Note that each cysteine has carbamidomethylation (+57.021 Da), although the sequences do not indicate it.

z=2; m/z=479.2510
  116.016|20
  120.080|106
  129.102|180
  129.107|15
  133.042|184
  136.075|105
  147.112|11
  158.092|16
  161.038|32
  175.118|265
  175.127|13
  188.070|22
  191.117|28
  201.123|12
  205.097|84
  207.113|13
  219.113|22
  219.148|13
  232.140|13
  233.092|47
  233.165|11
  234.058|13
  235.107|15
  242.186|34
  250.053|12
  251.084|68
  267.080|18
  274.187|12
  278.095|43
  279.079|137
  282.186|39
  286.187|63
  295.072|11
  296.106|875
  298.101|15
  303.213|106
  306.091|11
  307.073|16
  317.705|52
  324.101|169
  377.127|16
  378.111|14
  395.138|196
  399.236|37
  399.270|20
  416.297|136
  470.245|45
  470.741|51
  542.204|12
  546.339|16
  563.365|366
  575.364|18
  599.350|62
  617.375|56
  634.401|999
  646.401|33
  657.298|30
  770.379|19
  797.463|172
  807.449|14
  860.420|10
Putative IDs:
1) CYAFIKR 99%
Mods: only the fixed ones; Calculated monoisotopic mass: 956.4902 Da; Intensity explained: 81%; Bonds covered: 6 of 6; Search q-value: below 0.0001; Source protein: ATPase associated with various cellular activities, AAA_3 (Fjoh_0715, A5FM23); Order taken from the database: none
Matched peaks:
mz,ion
120.080,F immonium
133.042,a_1+
136.075,Y immonium
158.092,y_1-NH3+
175.118,y_1+
191.117,AF-CO internal
207.113,YA-CO internal
219.113,AF internal
235.107,YA internal
242.186,IK internal
282.186,y_4++
286.187,y_2-NH3+
296.106,a_2+
303.213,y_2+
306.091,b_2-H2O+
317.705,y_5++
324.101,b_2+
377.127,b_3-H2O+
395.138,b_3+
399.236,y_6++
399.270,y_3-NH3+
416.297,y_3+
470.245,p-H2O++
470.741,p-NH3++
542.204,b_4+
546.339,y_4-NH3+
563.365,y_4+
617.375,y_5-NH3+
634.401,y_5+
797.463,y_6+

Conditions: Taxon: Flavobacterium johnsoniae UW101. The sample: strain: UW101; extract: SDS-PAGE gel bands, trypsin digest. Digestion was done with trypsin. Spectra were acquired on Orbitrap Fusion Lumos.